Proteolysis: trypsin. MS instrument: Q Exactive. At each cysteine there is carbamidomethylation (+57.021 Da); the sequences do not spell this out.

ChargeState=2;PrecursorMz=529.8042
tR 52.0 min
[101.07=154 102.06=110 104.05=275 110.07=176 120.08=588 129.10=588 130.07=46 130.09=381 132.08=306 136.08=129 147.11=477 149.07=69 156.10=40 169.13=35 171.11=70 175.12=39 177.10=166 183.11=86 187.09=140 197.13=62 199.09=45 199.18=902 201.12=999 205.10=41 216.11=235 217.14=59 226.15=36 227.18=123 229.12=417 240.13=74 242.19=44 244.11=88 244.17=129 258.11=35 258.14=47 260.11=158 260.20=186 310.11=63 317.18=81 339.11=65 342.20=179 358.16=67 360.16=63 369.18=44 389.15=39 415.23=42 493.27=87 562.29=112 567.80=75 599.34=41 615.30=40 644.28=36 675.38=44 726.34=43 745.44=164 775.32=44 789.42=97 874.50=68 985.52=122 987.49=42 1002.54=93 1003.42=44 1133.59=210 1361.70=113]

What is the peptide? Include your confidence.
LGVNIFGNPK, 99%

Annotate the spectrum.
| m/z | ion |
|---|---|
| 147.11 | y1 |
| 244.17 | y2 |
| 415.23 | y4 |
| 562.29 | y5 |
| 675.38 | y6 |
| 789.42 | y7 |
| 171.11 | b2 |
| 129.10 | y1-H2O |
| 130.09 | y1-NH3 |
| 226.15 | y2-H2O |
| 242.19 | a3 |
| 120.08 | imm. F |
Likely co-fragmented peptide: LLDIMQEKEEVLK/3 at m/z 529.96, with b2 227.18, y2 260.20, b3 342.20, y6 745.44, y8 1002.54, y9 1133.59, y11 1361.70